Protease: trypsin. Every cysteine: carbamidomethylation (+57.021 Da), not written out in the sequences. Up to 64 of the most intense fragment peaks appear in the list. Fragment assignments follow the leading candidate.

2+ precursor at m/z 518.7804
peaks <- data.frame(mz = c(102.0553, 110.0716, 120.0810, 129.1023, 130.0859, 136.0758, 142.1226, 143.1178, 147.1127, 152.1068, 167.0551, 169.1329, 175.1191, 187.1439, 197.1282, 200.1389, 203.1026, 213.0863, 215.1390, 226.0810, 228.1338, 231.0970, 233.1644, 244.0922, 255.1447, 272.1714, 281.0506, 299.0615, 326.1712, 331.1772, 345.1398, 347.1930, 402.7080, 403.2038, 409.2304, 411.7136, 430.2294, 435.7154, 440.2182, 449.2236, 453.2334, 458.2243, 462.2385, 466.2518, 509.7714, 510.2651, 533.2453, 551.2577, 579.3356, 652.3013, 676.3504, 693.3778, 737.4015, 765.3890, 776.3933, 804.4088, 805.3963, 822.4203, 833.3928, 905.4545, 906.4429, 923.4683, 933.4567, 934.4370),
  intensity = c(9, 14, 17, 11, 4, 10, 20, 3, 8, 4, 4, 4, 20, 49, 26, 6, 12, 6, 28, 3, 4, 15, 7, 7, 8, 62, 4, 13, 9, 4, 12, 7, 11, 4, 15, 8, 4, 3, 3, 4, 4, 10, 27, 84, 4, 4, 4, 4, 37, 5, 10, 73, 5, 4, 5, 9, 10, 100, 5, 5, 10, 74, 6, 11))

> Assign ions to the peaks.
175.1191 (y1 +R); 272.1714 (y2 +P); 409.2304 (y3 +H); 466.2518 (y4 +G); 579.3356 (y5 +L); 693.3778 (y6 +N); 347.1930 (y6²⁺); 822.4203 (y7 +E); 411.7136 (y7²⁺); 923.4683 (y8 +T); 462.2385 (y8²⁺); 215.1390 (b2 +IT); 458.2243 (b4 +EN); 765.3890 (b7 +LGH); 255.1447 (y2-NH3); 449.2236 (y4-NH3); 676.3504 (y6-NH3); 804.4088 (y7-H2O); 805.3963 (y7-NH3); 402.7080 (y7-H2O²⁺); 403.2038 (y7-NH3²⁺); 905.4545 (y8-H2O); 906.4429 (y8-NH3); 453.2334 (y8-H2O²⁺); 197.1282 (b2-H2O); 326.1712 (b3-H2O); 440.2182 (b4-H2O); 187.1439 (a2); 430.2294 (a4); 509.7714 (p-H2O²⁺); 510.2651 (p-NH3²⁺); 200.1389 (int NL-CO); 203.1026 (int TE-CO); 213.0863 (int TE-H2O); 226.0810 (int EN-H2O); 228.1338 (int NL); 231.0970 (int TE); 244.0922 (int EN); 345.1398 (int TEN); 102.0553 (imm. E); 110.0716 (imm. H)

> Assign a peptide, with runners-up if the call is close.
ITENLGHPR (prob. 0.99)

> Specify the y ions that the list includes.
y1, y2, y3, y4, y5, y6, y7 and y8.

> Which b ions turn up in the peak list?
b2, b4 and b7.

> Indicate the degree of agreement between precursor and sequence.
The deviation from the calculated m/z of 518.7803 is +0.1 ppm.

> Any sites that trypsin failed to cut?
No site was missed.